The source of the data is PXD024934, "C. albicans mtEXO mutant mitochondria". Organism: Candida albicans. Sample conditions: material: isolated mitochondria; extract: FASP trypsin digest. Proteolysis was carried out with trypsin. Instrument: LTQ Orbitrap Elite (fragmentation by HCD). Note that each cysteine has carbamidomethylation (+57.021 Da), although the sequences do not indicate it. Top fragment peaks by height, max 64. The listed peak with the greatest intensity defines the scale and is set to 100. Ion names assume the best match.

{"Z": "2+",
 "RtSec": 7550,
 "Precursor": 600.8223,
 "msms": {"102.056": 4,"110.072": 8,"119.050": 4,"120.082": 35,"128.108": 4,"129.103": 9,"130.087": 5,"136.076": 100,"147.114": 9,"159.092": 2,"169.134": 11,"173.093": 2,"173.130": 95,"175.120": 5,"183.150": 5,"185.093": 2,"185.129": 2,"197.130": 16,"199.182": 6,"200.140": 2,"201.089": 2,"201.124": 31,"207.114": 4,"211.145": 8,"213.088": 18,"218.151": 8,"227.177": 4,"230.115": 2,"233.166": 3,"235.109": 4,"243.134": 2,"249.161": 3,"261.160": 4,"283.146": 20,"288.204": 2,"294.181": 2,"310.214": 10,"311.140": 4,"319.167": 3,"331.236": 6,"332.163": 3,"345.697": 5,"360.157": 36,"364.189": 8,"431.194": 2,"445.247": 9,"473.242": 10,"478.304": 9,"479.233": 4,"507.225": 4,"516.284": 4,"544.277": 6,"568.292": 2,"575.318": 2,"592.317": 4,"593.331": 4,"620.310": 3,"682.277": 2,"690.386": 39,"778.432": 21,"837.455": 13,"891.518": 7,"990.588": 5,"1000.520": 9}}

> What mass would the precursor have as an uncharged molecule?
A neutral mass of 1199.630 Da follows from (m/z − 1.00728) × 2.

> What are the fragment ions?
136.076 -> imm(Y), 173.130 -> a2, 690.386 -> y6, 360.157 -> internal FPD, 120.082 -> imm(F), 201.124 -> b2, 283.146 -> internal YF-CO, 213.088 -> internal PD, 837.455 -> y7, 473.242 -> internal PDFI, 1000.520 -> y8, 147.114 -> y1, 478.304 -> y4, 129.103 -> y1-H2O, 218.151 -> y2, 364.189 -> b3, 544.277 -> internal PDFIA, 331.236 -> y3, 130.087 -> y1-NH3, 345.697 -> y6^2, 593.331 -> y5, 507.225 -> internal FPDF, 311.140 -> internal YF, 261.160 -> internal FI, 233.166 -> internal FI-CO, 185.093 -> internal PD-CO, 200.140 -> y2-H2O, 185.129 -> internal IA, 575.318 -> y5-H2O

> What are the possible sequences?
SLYFPDFIAK
Reliability: almost certain

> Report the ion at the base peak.
m/z 136.076 corresponds to imm(Y), i.e. the immonium ion of tyrosine.